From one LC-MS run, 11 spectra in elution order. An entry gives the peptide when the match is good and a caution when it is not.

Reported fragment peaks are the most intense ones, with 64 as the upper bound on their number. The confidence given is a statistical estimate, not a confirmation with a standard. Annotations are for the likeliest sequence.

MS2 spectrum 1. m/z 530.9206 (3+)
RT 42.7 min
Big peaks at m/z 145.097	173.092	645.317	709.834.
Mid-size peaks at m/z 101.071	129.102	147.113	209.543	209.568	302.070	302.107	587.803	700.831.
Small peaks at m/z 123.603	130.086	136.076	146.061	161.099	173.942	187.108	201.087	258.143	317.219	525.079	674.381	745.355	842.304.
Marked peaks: 147.11 y_1 +K | 317.22 y_3 +GL | 674.38 y_6 +DEL | 587.80 y_11++ | 645.32 y_12++ +N[+0.9840] | 709.83 y_13++ +E | 745.36 y_14++ +A | 173.09 b_2 +TA | 129.10 y_1-H2O | 130.09 y_1-NH3 | 700.83 y_13-H2O++ | 145.10 a_2 | 201.09 internal AE | 258.14 internal EK
Ranking:
- TAEN[+0.9840]GGEEKDELGLK	99%
Formula: C65H107N17O29 | Precursor error: -1.3 ppm | Cleavages seen: 7 of 14 | Measured neutral mass: 1589.740 Da

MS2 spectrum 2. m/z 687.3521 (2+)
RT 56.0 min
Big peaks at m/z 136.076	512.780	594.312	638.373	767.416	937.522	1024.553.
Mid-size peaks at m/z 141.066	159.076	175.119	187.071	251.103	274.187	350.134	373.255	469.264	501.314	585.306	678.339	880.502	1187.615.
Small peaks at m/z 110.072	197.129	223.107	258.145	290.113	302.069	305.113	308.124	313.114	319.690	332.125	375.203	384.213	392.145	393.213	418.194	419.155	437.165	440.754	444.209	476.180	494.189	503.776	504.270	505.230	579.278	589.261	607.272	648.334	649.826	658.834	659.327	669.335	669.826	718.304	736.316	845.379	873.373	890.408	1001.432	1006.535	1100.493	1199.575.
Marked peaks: 175.12 y_1 +R | 274.19 y_2 +V | 373.26 y_3 +V | 501.31 y_4 +Q | 638.37 y_5 +H | 767.42 y_6 +E | 384.21 y_6++ | 880.50 y_7 +L | 440.75 y_7++ | 937.52 y_8 +G | 469.26 y_8++ | 1024.55 y_9 +S | 512.78 y_9++ | 1187.62 y_10 +Y | 594.31 y_10++ | 658.83 y_11++ +E | 187.07 b_2 +GE | 350.13 b_3 +Y | 437.17 b_4 +S | 494.19 b_5 +G | 607.27 b_6 +L | 736.32 b_7 +E | 873.37 b_8 +H | 1001.43 b_9 +Q | 1100.49 b_10 +V | 1199.58 b_11 +V | 375.20 y_6-H2O++ | 1006.54 y_9-H2O | 503.78 y_9-H2O++ | 504.27 y_9-NH3++ | 585.31 y_10-H2O++ | 649.83 y_11-H2O++ | 332.13 b_3-H2O | 419.16 b_4-H2O | 476.18 b_5-H2O | 589.26 b_6-H2O | 718.30 b_7-H2O | 159.08 a_2 | 579.28 a_6 | 845.38 a_8 | 678.34 precursor-H2O++ | 223.11 internal YS-CO | 251.10 internal YS | 258.15 internal SGL | 290.11 internal YSG-H2O | 308.12 internal YSG | 110.07 H immonium | 136.08 Y immonium
Ranking:
- GEYSGLEHQVVR	90%
Formula: C59H92N18O20 | Precursor error: +11.7 ppm | Cleavages seen: 11 of 11 | Measured neutral mass: 1372.690 Da

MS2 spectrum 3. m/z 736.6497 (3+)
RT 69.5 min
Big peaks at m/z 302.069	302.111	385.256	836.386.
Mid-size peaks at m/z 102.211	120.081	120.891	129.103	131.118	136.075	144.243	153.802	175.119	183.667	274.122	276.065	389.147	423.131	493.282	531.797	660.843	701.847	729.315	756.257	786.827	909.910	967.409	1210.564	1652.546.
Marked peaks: 175.12 y_1 +R | 385.26 y_3 +PI | 1210.56 y_10 | 729.32 y_12++ +C[+57.0215]S | 786.83 y_13++ +D | 909.91 y_15++ +FV | 967.41 y_16++ +D | 274.12 b_2 +IC[+57.0215] | 389.15 b_3 +D | 423.13 internal C[+57.0215]DF | 120.08 F immonium
Ranking:
- IC[+57.0215]DFVDC[+57.0215]SNGIC[+57.0215]EHDPIR selected as M+1	90%
Formula: C90H139N27O32S3 | Cleavages seen: 7 of 17 | Measured neutral mass: 2206.927 Da (M+1 peak)

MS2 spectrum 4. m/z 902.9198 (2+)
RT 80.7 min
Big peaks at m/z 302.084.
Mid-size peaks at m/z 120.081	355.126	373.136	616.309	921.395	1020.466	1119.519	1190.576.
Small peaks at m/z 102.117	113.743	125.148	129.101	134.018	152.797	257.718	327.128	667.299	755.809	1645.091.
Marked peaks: 921.40 y_7 | 1020.47 y_8 +V | 1119.52 y_9 +V | 1190.58 y_10 +A | 373.14 b_3 +ENE | 129.10 y_1-H2O | 355.13 b_3-H2O | 667.30 b_6-H2O
Ranking:
- ENELQAVVC[+57.0215]ENEELK selected as M+1	90%
Formula: C74H122N20O30S | Cleavages seen: 5 of 14 | Measured neutral mass: 1803.825 Da (M+1 peak)

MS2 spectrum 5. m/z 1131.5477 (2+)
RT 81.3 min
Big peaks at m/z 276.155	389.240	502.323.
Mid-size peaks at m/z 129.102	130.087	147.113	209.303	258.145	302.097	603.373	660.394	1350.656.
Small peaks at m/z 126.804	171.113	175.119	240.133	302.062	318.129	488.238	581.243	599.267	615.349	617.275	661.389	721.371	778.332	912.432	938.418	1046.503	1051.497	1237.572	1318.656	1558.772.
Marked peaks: 147.11 y_1 +K | 276.16 y_2 +E | 389.24 y_3 +L | 502.32 y_4 +L | 603.37 y_5 +T | 660.39 y_6 +G | 912.43 y_8 +TC[+47.9847] | 1558.77 y_14 | 1046.50 y_19++ | 171.11 b_2 +AV | 488.24 b_5 +TDT | 617.28 b_6 +E | 938.42 b_9 +SPH | 1051.50 b_10 +L | 1237.57 b_12 +GE | 1350.66 b_13 +I | 129.10 y_1-H2O | 130.09 y_1-NH3 | 258.15 y_2-H2O | 599.27 b_6-H2O | 318.13 internal TDT
Ranking:
- AVTDTESPHLGEITC[+47.9847]GTLLEK	90%
Formula: C94H156N24O38S | Precursor error: +3.3 ppm | Cleavages seen: 14 of 20 | Measured neutral mass: 2261.081 Da

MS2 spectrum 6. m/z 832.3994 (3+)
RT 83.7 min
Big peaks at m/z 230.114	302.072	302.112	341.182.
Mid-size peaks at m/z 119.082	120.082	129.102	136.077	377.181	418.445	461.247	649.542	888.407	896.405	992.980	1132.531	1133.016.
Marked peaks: 888.41 y_15++ | 1132.53 y_19++ | 230.11 b_2 +TQ | 377.18 b_3 +F | 129.10 y_1-H2O | 120.08 F immonium | 136.08 Y immonium
Ranking:
- TQFLLDLGYKENSEEM[+15.9949]ETAMK selected as M+2	35%
- TQFLLDLGYKENSEEMETAM[+15.9949]K selected as M+2	25%
Measured neutral mass: 2494.176 Da (M+2 peak)

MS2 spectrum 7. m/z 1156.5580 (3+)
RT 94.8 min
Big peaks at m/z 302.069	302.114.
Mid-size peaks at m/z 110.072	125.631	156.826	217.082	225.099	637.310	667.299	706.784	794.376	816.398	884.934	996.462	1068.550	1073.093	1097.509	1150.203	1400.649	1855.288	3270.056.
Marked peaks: 637.31 y_5 | 225.10 b_2 +HS | 667.30 b_6 | 996.46 b_9 +SLE | 1097.51 b_10 +T | 110.07 H immonium
Ranking:
- HSEELASLETWDNGKPYQQSLTAEIPM[+15.9949]FAR selected as M+3	50%
- HSEELASLETWDN[+0.9840]GKPYQQSLTAEIPM[+15.9949]FAR selected as M+2	5%
Measured neutral mass: 3466.652 Da (M+3 peak)

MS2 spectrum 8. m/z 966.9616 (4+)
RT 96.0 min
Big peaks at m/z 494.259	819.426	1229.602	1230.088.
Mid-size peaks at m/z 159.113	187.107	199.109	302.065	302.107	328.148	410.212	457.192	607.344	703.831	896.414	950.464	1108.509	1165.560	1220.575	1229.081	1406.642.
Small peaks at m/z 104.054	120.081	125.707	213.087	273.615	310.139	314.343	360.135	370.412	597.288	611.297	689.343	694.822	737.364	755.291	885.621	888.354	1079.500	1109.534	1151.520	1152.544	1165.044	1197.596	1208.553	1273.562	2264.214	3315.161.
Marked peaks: 199.11 y_3++ +SYK | 494.26 y_4 +P | 607.34 y_5 +L | 819.43 y_7 +PD | 410.21 y_7++ | 950.46 y_8 +M | 1079.50 y_9 +E | 1208.55 y_10 +E | 1406.64 y_12 +PT | 703.83 y_12++ | 1151.52 y_20++ | 187.11 b_2 +SV | 1220.58 b_11 | 1108.51 b_21++ | 1165.04 b_22++ +I | 1229.08 b_23++ +Q | 694.82 y_12-H2O++ | 737.36 b_14-NH3++ | 159.11 a_2 | 213.09 internal PD | 310.14 internal PTE-H2O | 328.15 internal PTE | 457.19 internal PTEE | 104.05 M immonium | 120.08 F immonium
Ranking:
- SVVGDLTHTYFVGNAPM[+15.9949]AHMAIQPTEEMPDLPSYK selected as M+2	45%
- SVVGDLTHTYFVGNAPMAHM[+15.9949]AIQPTEEMPDLPSYK selected as M+2	40%
Measured neutral mass: 3863.817 Da (M+2 peak)

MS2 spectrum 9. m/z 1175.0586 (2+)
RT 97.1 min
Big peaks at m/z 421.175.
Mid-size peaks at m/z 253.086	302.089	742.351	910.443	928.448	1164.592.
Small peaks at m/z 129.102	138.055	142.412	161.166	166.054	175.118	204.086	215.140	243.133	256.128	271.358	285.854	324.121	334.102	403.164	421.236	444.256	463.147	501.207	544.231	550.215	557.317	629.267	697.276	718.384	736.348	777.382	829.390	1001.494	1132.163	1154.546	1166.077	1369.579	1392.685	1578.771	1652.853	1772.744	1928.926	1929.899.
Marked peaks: 166.05 y_1 +M[+15.9949] | 253.09 y_2 +S | 324.12 y_3 +A | 421.18 y_4 +P | 550.22 y_5 +E | 697.28 y_6 +F | 501.21 b_4 | 629.27 b_5 +Q | 742.35 b_6 +L | 829.39 b_7 +S | 928.45 b_8 +V | 1154.55 b_10 +PE | 777.38 b_14++ | 1928.93 b_17 +VFE | 403.16 y_4-H2O | 910.44 b_8-H2O | 215.14 internal IT | 243.13 internal EI | 256.13 internal PAS
Ranking:
- AYHEQLSVPEITNAVFEPASM[+15.9949]	99%
Formula: C104H157N25O35S | Precursor error: +1.4 ppm | Cleavages seen: 13 of 20 | Measured neutral mass: 2348.103 Da

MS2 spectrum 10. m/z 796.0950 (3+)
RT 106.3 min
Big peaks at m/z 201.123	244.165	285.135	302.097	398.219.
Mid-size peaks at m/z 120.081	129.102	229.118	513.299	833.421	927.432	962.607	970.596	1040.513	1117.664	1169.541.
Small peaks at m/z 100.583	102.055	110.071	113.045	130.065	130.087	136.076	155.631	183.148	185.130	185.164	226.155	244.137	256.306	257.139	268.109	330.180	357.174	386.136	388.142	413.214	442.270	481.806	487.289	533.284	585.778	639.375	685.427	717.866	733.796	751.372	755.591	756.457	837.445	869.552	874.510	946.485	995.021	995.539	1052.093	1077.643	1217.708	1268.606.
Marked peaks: 244.17 y_2 +PK | 685.43 y_6 | 756.46 y_7 +A | 869.55 y_8 +L | 970.60 y_9 +T | 1117.66 y_10 +F | 285.14 b_2 +FH | 398.22 b_3 +I | 927.43 b_8 | 1040.51 b_9 +I | 1169.54 b_10 +E | 1268.61 b_11 +V | 129.10 y_1-H2O | 130.09 y_1-NH3 | 226.16 y_2-H2O | 257.14 a_2 | 185.13 internal LA | 201.12 internal DI-CO | 229.12 internal DI | 302.10 internal EDG | 442.27 internal VDKV | 102.06 E immonium | 110.07 H immonium | 120.08 F immonium
Ranking:
- FHILEDGDIEVFTLAVDKVPK selected as M+1	99%
Formula: C111H173N25O33 | Cleavages seen: 11 of 20 | Measured neutral mass: 2385.263 Da (M+1 peak)

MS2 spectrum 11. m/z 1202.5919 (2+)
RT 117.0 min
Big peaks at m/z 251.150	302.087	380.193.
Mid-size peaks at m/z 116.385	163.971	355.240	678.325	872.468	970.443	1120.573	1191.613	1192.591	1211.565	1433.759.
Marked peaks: 678.33 y_6 | 1120.57 y_10 | 1191.61 y_11 +A | 1433.76 y_13 +EI | 251.15 b_2 +LH | 380.19 b_3 +E | 1211.57 b_10 | 1192.59 precursor-H2O++
Ranking:
- LHESC[+57.0215]TLQEIASLIEAETTEK selected as M+2	90%
Formula: C101H168N26O39S | Cleavages seen: 6 of 20 | Measured neutral mass: 2403.169 Da (M+2 peak)

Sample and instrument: The sample under study is from Arabidopsis thaliana. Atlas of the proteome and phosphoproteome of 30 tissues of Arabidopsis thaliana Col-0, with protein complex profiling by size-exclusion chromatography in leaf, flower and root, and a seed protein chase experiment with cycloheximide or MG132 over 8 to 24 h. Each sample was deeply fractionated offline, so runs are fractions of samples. Experimental condition: strain: Columbia-0; genotype: wild type. Proteolysis: trypsin. Instrument: Q Exactive HF, HCD.